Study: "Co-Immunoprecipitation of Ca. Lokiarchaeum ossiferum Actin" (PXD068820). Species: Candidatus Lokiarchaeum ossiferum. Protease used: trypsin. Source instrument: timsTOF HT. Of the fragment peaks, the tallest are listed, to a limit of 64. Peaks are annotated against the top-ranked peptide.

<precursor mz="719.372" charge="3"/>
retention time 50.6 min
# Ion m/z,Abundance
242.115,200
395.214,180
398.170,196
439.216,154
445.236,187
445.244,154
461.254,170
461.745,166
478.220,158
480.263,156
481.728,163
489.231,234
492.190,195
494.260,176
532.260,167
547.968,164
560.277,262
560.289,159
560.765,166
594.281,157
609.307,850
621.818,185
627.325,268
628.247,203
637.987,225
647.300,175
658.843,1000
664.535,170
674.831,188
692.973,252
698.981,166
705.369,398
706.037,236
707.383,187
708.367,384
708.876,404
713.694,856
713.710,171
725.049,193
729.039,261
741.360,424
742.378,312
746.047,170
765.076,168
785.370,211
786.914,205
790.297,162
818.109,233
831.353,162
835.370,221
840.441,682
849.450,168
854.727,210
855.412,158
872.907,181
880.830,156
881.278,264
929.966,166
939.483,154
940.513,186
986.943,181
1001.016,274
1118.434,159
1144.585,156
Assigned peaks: -
Ranked matches: unidentified
Observed mass: 2155.094 Da